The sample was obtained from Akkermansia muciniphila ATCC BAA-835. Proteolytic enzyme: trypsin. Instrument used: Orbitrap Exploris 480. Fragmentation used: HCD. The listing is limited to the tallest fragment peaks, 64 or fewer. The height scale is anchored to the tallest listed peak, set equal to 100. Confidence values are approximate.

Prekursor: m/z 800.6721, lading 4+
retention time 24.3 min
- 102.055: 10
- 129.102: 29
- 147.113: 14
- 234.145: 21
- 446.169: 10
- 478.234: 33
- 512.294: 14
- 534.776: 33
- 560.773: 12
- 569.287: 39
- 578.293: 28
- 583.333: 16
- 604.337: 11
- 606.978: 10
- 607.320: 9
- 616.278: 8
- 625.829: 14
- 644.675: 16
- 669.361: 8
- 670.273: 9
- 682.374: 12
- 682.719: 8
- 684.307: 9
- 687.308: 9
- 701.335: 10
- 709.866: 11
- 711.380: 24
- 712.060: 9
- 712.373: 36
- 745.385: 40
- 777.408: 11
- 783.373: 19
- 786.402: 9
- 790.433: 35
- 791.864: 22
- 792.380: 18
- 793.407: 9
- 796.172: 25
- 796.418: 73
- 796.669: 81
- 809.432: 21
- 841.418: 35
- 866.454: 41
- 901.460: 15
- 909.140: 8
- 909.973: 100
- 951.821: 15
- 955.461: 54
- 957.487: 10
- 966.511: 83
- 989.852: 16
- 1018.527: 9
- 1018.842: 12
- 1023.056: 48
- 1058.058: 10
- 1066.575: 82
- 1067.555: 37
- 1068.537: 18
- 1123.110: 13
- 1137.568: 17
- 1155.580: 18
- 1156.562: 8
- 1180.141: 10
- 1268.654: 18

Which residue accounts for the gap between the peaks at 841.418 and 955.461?
The distance between the peaks is 114.043, which fits the residue mass of asparagine (N), 114.043.

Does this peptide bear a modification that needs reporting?
No, none.

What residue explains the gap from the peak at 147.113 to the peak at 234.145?
Gap of 87.032 observed, consistent with residue mass 87.032 for serine (S).

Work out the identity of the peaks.
- 147.113: y1
- 234.145: y2
- 604.337: y5
- 709.866: y12^2+
- 745.385: y13^2+
- 809.432: y14^2+
- 866.454: y15^2+
- 909.973: y16^2+
- 606.978: y16^3+
- 966.511: y17^2+
- 644.675: y17^3+
- 1023.056: y18^2+
- 682.374: y18^3+
- 1066.575: y19^2+
- 711.380: y19^3+
- 1123.110: y20^2+
- 1180.141: y21^2+
- 512.294: b5
- 583.333: b6
- 712.373: b7
- 841.418: b8
- 955.461: b9
- 478.234: b9^2+
- 1068.537: b10
- 534.776: b10^2+
- 1155.580: b11
- 578.293: b11^2+
- 1268.654: b12
- 909.140: b25^3+
- 951.821: b26^3+
- 1018.527: b28^3+
- 129.102: y1-H2O
- 901.460: y16-NH3^2+
- 1058.058: y19-NH3^2+
- 1137.568: b11-H2O
- 569.287: b11-H2O^2+
- 625.829: b12-H2O^2+
- 796.172: prec-H2O^4+
- 796.418: prec-NH3^4+
- 102.055: imm(E)
- 796.669: prec-NH3^4+ M+1

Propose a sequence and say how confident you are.
NRGLAAEENLSLISNKASVTQQRDEQLSK
Confidence in the match: 99%

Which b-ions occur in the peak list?
b5, b6, b7, b8, b9, b10, b11, b12, b25, b26 and b28.